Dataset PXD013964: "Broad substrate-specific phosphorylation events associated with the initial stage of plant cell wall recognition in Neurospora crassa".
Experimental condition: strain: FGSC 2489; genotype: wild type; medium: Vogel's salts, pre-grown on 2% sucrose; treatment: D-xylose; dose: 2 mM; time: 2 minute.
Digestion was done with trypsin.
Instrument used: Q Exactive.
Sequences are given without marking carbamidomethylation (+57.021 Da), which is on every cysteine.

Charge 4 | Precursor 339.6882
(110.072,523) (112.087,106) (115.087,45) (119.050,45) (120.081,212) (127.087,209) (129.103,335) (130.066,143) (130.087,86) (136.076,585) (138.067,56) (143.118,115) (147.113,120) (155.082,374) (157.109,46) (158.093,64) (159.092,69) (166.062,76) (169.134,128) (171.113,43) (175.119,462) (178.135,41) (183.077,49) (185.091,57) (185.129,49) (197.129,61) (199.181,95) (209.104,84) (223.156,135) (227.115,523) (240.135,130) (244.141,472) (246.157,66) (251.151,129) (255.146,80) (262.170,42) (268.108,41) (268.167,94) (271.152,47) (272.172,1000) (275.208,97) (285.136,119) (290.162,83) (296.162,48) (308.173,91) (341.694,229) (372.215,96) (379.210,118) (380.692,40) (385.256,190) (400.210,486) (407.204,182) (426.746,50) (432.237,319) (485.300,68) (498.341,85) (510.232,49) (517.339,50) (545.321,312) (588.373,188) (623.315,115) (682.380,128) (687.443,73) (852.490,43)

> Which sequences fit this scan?
SRYPGLHIWAR (0.99)

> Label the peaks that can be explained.
110.07 -> immonium H; 112.09 -> immonium R-NH3; 127.09 -> int. PG-CO; 136.08 -> immonium Y; 143.12 -> int. GL-CO; 155.08 -> int. PG; 157.11 -> y1-H2O; 158.09 -> y1-NH3; 159.09 -> immonium W; 171.11 -> int. GL; 175.12 -> y1; 223.16 -> int. LH-CO; 227.12 -> b2-NH3; 244.14 -> b2; 246.16 -> y2; 251.15 -> int. LH; 268.17 -> int. PGL; 308.17 -> int. GLH; 341.69 -> y5^2; 379.21 -> a3; 407.20 -> b3; 426.75 -> y7^2; 432.24 -> y3; 545.32 -> y4; 682.38 -> y5; 852.49 -> y7

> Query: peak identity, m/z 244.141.
The ion observed at m/z 244.141 is b2. It represents the first 2 residues (SR), charge 1+.